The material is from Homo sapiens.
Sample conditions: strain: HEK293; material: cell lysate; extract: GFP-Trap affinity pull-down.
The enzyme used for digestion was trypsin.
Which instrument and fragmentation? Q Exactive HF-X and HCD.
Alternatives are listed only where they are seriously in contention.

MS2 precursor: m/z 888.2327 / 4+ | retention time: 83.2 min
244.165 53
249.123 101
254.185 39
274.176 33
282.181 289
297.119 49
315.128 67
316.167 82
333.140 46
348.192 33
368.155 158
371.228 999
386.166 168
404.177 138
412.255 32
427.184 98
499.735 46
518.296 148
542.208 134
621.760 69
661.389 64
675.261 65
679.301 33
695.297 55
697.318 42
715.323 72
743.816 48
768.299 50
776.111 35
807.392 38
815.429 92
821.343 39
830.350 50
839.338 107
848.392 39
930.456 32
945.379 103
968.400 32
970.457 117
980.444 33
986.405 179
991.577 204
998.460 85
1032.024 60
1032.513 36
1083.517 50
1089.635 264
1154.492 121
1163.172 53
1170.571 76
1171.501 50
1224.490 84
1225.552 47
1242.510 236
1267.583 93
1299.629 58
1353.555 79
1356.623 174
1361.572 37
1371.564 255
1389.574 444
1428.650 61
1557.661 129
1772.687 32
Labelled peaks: {"244.165": "y2 +PK", "412.255": "y4 +PA", "991.577": "y19^2", "661.389": "y19^3", "1089.635": "y21^2 +PV", "1163.172": "y22^2 +F", "998.460": "b10", "499.735": "b10^2", "980.444": "b10-H2O"}
Sequence: EAAKPSPAMDVQFPVPNLEVLPRPPVVASTPAPK (prob. 0.60)
Measured neutral mass: 3548.902 Da